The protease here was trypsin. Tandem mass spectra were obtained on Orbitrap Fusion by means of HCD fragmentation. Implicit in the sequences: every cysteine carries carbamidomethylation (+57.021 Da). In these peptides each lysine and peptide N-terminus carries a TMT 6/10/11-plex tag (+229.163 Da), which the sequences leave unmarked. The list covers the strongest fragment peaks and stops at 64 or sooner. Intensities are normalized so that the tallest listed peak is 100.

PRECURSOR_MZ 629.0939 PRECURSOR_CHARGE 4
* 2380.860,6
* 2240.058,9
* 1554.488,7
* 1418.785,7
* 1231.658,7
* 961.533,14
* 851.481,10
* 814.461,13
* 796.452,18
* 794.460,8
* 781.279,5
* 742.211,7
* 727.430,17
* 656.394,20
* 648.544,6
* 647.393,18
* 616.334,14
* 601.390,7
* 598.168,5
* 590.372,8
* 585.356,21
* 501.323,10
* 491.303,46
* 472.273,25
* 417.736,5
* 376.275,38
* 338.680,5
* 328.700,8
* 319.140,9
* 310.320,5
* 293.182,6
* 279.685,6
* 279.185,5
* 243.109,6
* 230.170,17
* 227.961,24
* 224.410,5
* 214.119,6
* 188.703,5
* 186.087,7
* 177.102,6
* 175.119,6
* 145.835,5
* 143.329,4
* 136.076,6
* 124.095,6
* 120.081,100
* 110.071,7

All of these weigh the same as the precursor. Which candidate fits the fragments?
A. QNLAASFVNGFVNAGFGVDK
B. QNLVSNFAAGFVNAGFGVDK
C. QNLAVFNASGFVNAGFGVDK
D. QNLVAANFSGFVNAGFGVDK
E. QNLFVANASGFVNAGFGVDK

The answer is A, QNLAASFVNGFVNAGFGVDK. Matched b and y ions by option: 13 for A, 9 for B, 10 for C, 9 for D and 9 for E.

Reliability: 99%
Matched peaks: 120.081 immonium F; 491.303 y2; 376.275 y1; 472.273 b2; 585.356 b3; 656.394 b4; 796.452 b6-H2O; 647.393 y4; 727.430 b5; 230.170 tag ion; 961.533 b7; 814.461 b6; 851.481 y6; 319.140 internal NGF; 794.460 y5; 590.372 y3; 1231.658 b10; 186.087 internal NA; 243.109 internal NAG; 214.119 internal VN; 417.736 y6-NH3^2